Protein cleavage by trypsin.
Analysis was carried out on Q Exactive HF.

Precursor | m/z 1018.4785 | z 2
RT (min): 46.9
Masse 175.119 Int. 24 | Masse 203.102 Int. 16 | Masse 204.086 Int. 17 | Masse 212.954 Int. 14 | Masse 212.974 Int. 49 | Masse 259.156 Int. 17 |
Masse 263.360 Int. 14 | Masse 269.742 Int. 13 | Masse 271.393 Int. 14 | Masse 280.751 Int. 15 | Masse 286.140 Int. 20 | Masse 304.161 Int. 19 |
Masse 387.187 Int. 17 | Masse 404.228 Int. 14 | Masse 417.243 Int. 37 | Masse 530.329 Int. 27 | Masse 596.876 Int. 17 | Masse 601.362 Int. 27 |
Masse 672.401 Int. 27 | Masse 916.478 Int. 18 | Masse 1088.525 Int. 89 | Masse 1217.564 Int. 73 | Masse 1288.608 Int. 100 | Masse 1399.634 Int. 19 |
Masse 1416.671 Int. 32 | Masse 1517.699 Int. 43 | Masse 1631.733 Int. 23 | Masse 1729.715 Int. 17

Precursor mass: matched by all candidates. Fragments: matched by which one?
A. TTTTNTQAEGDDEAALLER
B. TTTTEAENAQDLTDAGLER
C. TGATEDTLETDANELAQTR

Option A. Ion types: b and y; matched: 14 for A, 5 for B and 2 for C.

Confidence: high
Explained peaks: y1 (175.119), b2 (203.102), b3-H2O (286.140), y2 (304.161), b4-H2O (387.187), y3 (417.243), y4 (530.329), y5 (601.362), y6 (672.401), y8 (916.478), y10 (1088.525), y11 (1217.564), y12 (1288.608), y13-NH3 (1399.634), y13 (1416.671), y14 (1517.699), y15 (1631.733)